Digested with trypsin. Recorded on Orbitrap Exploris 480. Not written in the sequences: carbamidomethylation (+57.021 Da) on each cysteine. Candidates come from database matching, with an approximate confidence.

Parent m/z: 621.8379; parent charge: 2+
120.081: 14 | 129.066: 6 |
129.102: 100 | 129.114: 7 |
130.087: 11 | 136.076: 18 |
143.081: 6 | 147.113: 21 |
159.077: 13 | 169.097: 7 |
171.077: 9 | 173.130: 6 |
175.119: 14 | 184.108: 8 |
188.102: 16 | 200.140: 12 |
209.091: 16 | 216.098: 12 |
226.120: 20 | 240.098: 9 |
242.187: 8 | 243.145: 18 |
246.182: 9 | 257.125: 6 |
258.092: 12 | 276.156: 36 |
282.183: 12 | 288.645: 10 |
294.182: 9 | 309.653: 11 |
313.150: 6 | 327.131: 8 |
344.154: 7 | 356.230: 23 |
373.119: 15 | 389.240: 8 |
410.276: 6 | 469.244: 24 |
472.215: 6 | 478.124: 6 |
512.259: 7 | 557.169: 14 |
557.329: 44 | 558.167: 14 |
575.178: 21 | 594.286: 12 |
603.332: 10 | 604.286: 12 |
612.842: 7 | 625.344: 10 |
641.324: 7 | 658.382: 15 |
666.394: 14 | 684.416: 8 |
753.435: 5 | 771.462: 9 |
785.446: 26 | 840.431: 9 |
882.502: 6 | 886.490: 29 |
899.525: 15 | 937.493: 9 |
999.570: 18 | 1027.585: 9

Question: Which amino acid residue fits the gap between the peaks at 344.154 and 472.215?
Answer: The two peaks differ by 128.061; this matches glutamine (Q), residue mass 128.059.

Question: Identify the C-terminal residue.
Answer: E, that is, glutamate.

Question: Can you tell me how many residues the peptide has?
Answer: It contains 11 residues.

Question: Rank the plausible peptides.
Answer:
1. NTQQLTPAIKE, very strong, 99%

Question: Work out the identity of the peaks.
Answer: 188.102 [a(2)], 216.098 [b(2)], 276.156 [y(2)], 282.183 [internal PAI], 327.131 [b(3)-NH3], 344.154 [b(3)], 389.240 [y(3)], 410.276 [internal PAIK], 472.215 [b(4)], 557.329 [y(5)], 658.382 [y(6)], 771.462 [y(7)], 882.502 [y(8)-NH3], 899.525 [y(8)], 1027.585 [y(9)]

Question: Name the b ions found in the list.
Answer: b2, b3 and b4.

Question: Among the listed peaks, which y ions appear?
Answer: y2, y3, y5, y6, y7, y8 and y9.

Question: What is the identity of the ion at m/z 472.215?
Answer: The ion b(4) accounts for m/z 472.215: the first 4 residues (NTQQ), charge 1+.

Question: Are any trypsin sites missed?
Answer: Cleavage was missed after K10, for a total of 1.